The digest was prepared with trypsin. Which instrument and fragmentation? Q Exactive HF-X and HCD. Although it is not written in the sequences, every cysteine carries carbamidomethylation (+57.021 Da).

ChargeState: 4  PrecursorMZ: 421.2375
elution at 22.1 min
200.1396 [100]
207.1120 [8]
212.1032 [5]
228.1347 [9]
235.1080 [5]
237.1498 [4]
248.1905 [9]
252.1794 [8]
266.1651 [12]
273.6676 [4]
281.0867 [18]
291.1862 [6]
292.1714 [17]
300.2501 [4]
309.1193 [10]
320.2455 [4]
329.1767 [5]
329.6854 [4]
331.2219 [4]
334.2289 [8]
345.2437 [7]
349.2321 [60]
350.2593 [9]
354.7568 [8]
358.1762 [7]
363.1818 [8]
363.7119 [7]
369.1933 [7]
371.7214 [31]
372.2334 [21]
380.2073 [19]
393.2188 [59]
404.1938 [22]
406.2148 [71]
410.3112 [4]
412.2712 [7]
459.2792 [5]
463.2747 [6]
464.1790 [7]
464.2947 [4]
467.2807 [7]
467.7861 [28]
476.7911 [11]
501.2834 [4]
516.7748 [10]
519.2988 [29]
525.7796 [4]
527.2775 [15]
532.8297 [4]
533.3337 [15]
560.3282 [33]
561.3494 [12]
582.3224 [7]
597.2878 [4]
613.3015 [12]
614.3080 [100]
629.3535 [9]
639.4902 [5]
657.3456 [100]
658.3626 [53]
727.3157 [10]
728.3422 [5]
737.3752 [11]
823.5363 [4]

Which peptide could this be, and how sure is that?
  R[Label:13C(6)]AGDLLEDS[Phospho]PK[Label:2H(4)]R[Label:13C(6)]PK[Label:2H(4)] (99%)

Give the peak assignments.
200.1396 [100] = n/a
207.1120 [8] = n/a
212.1032 [5] = n/a
228.1347 [9] = n/a
235.1080 [5] = n/a
237.1498 [4] = n/a
248.1905 [9] = y2
252.1794 [8] = n/a
266.1651 [12] = n/a
273.6676 [4] = n/a
281.0867 [18] = n/a
291.1862 [6] = b3
292.1714 [17] = n/a
300.2501 [4] = n/a
309.1193 [10] = n/a
320.2455 [4] = y5^2
329.1767 [5] = n/a
329.6854 [4] = n/a
331.2219 [4] = n/a
334.2289 [8] = n/a
345.2437 [7] = n/a
349.2321 [60] = n/a
350.2593 [9] = n/a
354.7568 [8] = y6-H3PO4^2
358.1762 [7] = n/a
363.1818 [8] = n/a
363.7119 [7] = n/a
369.1933 [7] = n/a
371.7214 [31] = n/a
372.2334 [21] = n/a
380.2073 [19] = n/a
393.2188 [59] = n/a
404.1938 [22] = n/a
406.2148 [71] = b4
410.3112 [4] = y3
412.2712 [7] = y7-H3PO4^2
459.2792 [5] = n/a
463.2747 [6] = n/a
464.1790 [7] = n/a
464.2947 [4] = n/a
467.2807 [7] = n/a
467.7861 [28] = n/a
476.7911 [11] = y8-H3PO4^2
501.2834 [4] = b5-H2O
516.7748 [10] = y8-H2O^2
519.2988 [29] = b5
525.7796 [4] = y8^2
527.2775 [15] = n/a
532.8297 [4] = n/a
533.3337 [15] = y9-H3PO4^2
560.3282 [33] = n/a
561.3494 [12] = n/a
582.3224 [7] = y9^2
597.2878 [4] = n/a
613.3015 [12] = n/a
614.3080 [100] = n/a
629.3535 [9] = n/a
639.4902 [5] = y5
657.3456 [100] = n/a
658.3626 [53] = n/a
727.3157 [10] = n/a
728.3422 [5] = n/a
737.3752 [11] = n/a
823.5363 [4] = y7-H3PO4

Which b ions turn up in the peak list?
b3, b4 and b5.

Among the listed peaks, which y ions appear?
y2, y3, y5, y8 and y9.